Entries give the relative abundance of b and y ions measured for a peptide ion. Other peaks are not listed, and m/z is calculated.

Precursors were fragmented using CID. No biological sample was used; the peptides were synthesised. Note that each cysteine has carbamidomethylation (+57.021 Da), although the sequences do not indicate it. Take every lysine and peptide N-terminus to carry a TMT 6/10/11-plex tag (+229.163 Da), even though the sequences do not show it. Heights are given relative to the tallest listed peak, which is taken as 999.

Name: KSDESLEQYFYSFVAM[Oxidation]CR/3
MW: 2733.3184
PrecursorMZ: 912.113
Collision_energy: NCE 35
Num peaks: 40
335.1496 37 y(2)
395.2472 259 b(3)++
400.1831 37 y(6)++
459.7685 55 b(4)++
482.1850 37 y(3)
503.2845 92 b(5)++
553.2221 130 y(4)
559.8265 130 b(6)++
587.4281 37 b(1)
624.3478 426 b(7)++
652.2905 111 y(5)
674.4601 130 b(2)
680.2966 19 y(10)++
688.3771 999 b(8)++
744.3259 19 y(11)++
769.9088 962 b(9)++
789.4871 92 b(3)
799.3589 278 y(6)
808.8472 19 y(12)++
843.4430 740 b(10)++
865.3893 55 y(13)++
886.3910 389 y(7)
918.5297 19 b(4)
924.9746 204 b(11)++
968.4907 259 b(12)++
973.4266 19 y(15)++
1005.5617 37 b(5)
1042.0249 130 b(13)++
1049.4543 333 y(8)
1091.5591 259 b(14)++
1118.6458 55 b(6)
1127.0776 130 b(15)++
1196.5227 259 y(9)
1200.5953 55 b(16)++
1247.6884 92 b(7)
1280.6106 37 b(17)++
1359.5861 92 y(10)
1375.7469 37 b(8)
1487.6447 37 y(11)
1616.6873 19 y(12)

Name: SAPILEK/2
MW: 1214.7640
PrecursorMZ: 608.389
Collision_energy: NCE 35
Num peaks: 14
317.2022 340 b(1)
376.2757 370 y(1)
388.2393 519 b(2)
414.7733 20 y(5)++
450.2918 20 y(6)++
485.2921 30 b(3)
505.3183 190 y(2)
598.3762 140 b(4)
618.4024 200 y(3)
711.4603 150 b(5)
731.4865 60 y(4)
828.5392 999 y(5)
840.5028 240 b(6)
899.5764 210 y(6)

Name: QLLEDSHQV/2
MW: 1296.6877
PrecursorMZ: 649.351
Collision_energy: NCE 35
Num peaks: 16
246.1448 50 y(2)
358.2288 40 b(1)
383.2037 40 y(3)
470.2358 250 y(4)
471.3128 110 b(2)
526.7823 370 b(7)++
584.3969 70 b(3)
585.2627 70 y(5)
590.8116 999 b(8)++
713.4395 110 b(4)
714.3053 60 y(6)
827.3893 30 y(7)
828.4664 689 b(5)
915.4985 260 b(6)
940.4734 20 y(8)
1052.5574 220 b(7)

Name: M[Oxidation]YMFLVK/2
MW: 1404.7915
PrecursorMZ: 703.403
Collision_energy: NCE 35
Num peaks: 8
376.2757 20 y(1)
475.3441 10 y(2)
588.4282 10 y(3)
671.3094 999 b(3)
735.4966 10 y(4)
866.5371 10 y(5)
1029.6005 20 y(6)
1030.5303 10 b(6)